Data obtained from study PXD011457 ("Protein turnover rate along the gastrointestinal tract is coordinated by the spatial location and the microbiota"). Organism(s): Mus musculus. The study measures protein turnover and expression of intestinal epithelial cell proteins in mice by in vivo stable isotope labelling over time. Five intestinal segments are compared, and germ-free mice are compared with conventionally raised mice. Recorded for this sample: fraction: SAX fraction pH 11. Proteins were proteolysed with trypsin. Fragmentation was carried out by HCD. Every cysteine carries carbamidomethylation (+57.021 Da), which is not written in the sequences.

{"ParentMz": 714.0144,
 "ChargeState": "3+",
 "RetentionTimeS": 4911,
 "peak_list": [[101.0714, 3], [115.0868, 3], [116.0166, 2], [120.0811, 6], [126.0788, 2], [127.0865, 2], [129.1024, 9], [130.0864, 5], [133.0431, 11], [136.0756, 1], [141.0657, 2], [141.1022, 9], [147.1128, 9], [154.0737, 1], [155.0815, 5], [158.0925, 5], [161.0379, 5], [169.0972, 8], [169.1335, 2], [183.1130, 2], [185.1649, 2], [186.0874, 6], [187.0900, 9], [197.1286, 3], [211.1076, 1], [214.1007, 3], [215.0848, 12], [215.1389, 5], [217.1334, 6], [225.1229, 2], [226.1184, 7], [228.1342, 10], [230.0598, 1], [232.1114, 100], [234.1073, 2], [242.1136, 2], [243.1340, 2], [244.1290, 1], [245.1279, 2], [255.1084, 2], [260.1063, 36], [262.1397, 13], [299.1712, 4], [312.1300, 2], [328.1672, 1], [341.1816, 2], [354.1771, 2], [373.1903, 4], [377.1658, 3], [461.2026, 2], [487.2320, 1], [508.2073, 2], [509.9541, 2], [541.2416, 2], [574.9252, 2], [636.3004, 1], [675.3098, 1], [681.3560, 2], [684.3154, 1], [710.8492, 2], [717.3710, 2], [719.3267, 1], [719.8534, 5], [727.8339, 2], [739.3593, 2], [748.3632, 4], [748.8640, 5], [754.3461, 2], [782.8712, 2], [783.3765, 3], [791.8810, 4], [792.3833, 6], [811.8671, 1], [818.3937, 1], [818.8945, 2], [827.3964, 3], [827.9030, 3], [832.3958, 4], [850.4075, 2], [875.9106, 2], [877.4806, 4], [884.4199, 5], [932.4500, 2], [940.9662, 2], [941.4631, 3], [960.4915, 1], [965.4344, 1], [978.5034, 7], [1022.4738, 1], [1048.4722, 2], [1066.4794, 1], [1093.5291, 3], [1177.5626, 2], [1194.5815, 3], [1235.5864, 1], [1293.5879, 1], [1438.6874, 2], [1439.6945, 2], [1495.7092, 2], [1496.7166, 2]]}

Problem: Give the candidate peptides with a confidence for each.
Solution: CVINASGPFTDSVRKMDDK
Assignment confidence: 90%

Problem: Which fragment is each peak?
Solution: [(120.0811, "Imm-F"), (127.0865, "internal GP-CO"), (129.1024, "y1-H2O+"), (130.0864, "y1-NH3+"), (133.0431, "a1+"), (147.1128, "y1+"), (155.0815, "internal GP"), (158.0925, "internal NA-CO"), (186.0874, "internal NA"), (217.1334, "internal PF-CO"), (228.1342, "internal IN"), (232.1114, "a2+"), (242.1136, "internal SGP"), (244.1290, "y2-H2O+"), (245.1279, "internal PF"), (260.1063, "b2+"), (262.1397, "y2+"), (299.1712, "internal INA"), (373.1903, "b3+"), (377.1658, "y3+"), (461.2026, "internal PFTD"), (487.2320, "b4+"), (508.2073, "y4+"), (541.2416, "b5-NH3+"), (636.3004, "y5+"), (684.3154, "b7-H2O+"), (710.8492, "y12-H2O++"), (719.8534, "y12++"), (739.3593, "y13-H2O++"), (748.3632, "y13++"), (748.8640, "y13++ isotope"), (782.8712, "y14-H2O++"), (783.3765, "y14-H2O++ isotope"), (791.8810, "y14++"), (792.3833, "y14++ isotope"), (818.3937, "y15-H2O++"), (818.8945, "y15-H2O++ isotope"), (827.3964, "y15++"), (827.9030, "y15++ isotope"), (875.9106, "y16-NH3++"), (884.4199, "y16++"), (932.4500, "y17-NH3++"), (940.9662, "y17++"), (941.4631, "y17++ isotope"), (960.4915, "y8-H2O+"), (978.5034, "y8+"), (1093.5291, "y9+"), (1194.5815, "y10+"), (1438.6874, "y12+"), (1439.6945, "y12+ isotope"), (1495.7092, "y13+"), (1496.7166, "y13+ isotope")]

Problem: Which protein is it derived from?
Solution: Glycerol-3-phosphate dehydrogenase, mitochondrial (Gpd2, Q64521), residues 285 to 303.

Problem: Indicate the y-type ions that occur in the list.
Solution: y1, y2, y3, y4, y5, y8, y9, y10, y12, y13, y14, y15, y16 and y17.

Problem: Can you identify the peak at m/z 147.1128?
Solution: Peak at m/z 147.1128, assigned y1+: the last residue (K), charge 1+.

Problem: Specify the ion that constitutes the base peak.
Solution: The signal at m/z 232.1114 corresponds to a2+, namely the first 2 residues (CV), charge 1+, minus CO.